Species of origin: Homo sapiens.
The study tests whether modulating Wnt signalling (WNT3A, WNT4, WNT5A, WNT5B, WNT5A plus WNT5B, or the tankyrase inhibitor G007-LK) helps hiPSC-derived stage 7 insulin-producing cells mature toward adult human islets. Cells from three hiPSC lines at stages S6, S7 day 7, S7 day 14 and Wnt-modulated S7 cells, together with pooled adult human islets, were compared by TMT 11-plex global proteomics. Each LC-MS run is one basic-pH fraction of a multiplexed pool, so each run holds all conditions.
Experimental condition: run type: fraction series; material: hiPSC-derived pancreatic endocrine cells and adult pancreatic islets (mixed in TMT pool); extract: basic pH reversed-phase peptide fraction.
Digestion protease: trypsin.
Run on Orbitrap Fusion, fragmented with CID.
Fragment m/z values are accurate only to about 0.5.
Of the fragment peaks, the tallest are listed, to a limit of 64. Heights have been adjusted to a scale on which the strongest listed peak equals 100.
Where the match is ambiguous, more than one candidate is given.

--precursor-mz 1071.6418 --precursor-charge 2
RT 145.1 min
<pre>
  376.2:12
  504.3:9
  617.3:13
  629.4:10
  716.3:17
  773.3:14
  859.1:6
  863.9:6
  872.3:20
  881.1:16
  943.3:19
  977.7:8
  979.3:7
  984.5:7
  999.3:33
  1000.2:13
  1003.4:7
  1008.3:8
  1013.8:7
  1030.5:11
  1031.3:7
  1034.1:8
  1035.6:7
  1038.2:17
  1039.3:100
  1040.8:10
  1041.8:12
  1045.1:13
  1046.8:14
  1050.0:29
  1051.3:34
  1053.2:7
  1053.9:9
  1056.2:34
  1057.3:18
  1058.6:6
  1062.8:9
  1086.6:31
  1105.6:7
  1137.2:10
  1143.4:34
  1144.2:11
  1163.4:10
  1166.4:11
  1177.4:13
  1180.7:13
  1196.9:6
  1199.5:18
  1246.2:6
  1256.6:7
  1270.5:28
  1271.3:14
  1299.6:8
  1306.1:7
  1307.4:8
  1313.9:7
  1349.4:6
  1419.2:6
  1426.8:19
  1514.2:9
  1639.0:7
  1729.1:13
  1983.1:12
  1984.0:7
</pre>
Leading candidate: [TMT6plex]-AISQSGVALSPWVIQK[TMT6plex]
Assignment confidence: firm
Calculated mass: 2141.2614 Da; Precursor error: +3.6 ppm; Explained intensity: 54%; Backbone bonds with an ion: 10 of 15; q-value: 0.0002; Protein match: Bile salt-activated lipase (CEL, P19835); Position in protein: 236-251; Residues whose order the peaks leave open: A1-I2, S3-Q4, S5-G6, P11-V13
Explained peaks: y1 at 376.2 | y2 at 504.3 | y3 at 617.3 | b4 at 629.4 | y4 or b5 at 716.3 | b6 at 773.3 | b7 at 872.3 | b8 at 943.3 | y6 at 999.3 | y6 isotope at 1000.2 | b9-NH3 at 1039.3 | b9 at 1056.2 | b9 isotope at 1057.3 | parent-H2O 2+ at 1062.8 | y7 at 1086.6 | b10 at 1143.4 | y8 at 1199.5 | y9 at 1270.5 | y9 isotope at 1271.3 | y11 or b12 at 1426.8 | b14 at 1639.0 | y14 at 1729.1